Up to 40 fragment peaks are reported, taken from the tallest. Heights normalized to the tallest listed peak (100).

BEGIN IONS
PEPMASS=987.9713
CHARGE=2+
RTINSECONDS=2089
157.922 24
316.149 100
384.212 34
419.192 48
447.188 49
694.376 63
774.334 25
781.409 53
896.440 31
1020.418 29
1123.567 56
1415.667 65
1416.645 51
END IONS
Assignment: LSDMIYEVQDSPSLYSK, 90%
PTMs: none
Precursor error: -0.6 ppm
Backbone bonds with an ion: 7 of 16
Precursor neutral mass: 1973.928 Da
Stretches of unproven order: L1-D3, Y6-E7, V8-Q9, P12-K17
Peak identities: 694.38 y_6, 781.41 y_7, 896.44 y_8, 1123.57 y_10, 1415.67 y_12, 316.15 b_3, 447.19 b_4, 419.19 a_4

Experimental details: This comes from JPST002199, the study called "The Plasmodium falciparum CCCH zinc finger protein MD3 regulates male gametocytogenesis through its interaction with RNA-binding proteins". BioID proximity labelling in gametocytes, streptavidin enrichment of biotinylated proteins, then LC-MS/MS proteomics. Proteolysis: trypsin. The fragmentation method was HCD.